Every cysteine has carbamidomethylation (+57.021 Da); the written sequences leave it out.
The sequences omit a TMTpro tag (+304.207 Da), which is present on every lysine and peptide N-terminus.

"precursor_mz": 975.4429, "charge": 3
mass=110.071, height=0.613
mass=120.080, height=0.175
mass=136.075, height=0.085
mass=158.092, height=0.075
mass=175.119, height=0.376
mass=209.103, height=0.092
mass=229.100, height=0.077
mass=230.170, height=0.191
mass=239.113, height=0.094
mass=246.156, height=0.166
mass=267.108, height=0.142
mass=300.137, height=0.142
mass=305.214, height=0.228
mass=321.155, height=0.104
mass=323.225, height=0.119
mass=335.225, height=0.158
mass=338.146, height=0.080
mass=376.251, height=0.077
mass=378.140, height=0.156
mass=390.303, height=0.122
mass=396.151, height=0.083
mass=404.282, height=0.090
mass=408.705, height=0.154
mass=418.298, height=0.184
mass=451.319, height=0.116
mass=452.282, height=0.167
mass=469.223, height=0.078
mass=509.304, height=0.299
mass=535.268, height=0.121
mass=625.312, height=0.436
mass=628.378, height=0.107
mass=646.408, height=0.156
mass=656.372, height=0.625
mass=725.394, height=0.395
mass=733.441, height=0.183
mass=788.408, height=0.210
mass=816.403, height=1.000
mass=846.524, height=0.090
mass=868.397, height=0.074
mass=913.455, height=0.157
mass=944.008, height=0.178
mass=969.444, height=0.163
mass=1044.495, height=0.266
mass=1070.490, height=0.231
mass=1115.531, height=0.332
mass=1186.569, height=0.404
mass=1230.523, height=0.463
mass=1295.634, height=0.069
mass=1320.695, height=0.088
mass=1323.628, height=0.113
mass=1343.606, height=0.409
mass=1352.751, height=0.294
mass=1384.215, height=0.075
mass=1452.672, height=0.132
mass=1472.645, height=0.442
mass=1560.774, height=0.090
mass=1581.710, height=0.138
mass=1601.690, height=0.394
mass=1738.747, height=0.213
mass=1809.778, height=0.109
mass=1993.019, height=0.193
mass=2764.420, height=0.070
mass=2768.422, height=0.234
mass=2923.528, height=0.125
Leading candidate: FGFCPMAAHEEICTTNEGVMYR
Reliability: 99%
Formula: C120[13C]7H191N31[15N]2O38S4 | Explained intensity: 72% | Bonds covered: 18 of 21 | Measured neutral mass: 2923.307 Da | Residues whose order the peaks leave open: N16-E17, G18-V19, M20-Y21
Marked peaks: 110.071 is imm. H | 120.080 is imm. F | 136.075 is imm. Y | 158.092 is y1-17 | 175.119 is y1 | 209.103 is int. AH | 229.100 is int. PM | 239.113 is int. HE-28 | 267.108 is int. HE | 300.137 is int. PMA | 305.214 is intact tag | 321.155 is y2-17 | 338.146 is int. AHE | 378.140 is int. HEE-18 | 396.151 is int. HEE | 452.282 is b1 | 469.223 is y3 | 509.304 is b2 | 625.312 is y5 | 628.378 is a3 | 656.372 is b3 | 788.408 is a4 | 816.403 is b4 | 868.397 is y7 | 913.455 is b5 | 969.444 is y8 | 1044.495 is b6 | 1070.490 is y9 | 1115.531 is b7 | 1186.569 is b8 | 1230.523 is y10 | 1295.634 is a9 | 1323.628 is b9 | 1343.606 is y11 | 1452.672 is b10 | 1472.645 is y12 | 1581.710 is b11 | 1601.690 is y13 | 1738.747 is y14 | 1809.778 is y15

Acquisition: This one is from Mus musculus. Conditions of this sample: material: chondrocytes; extract: total protein (unenriched); fraction: 07. Digestion of the proteins employed trypsin. Spectra were acquired on Orbitrap Fusion Lumos.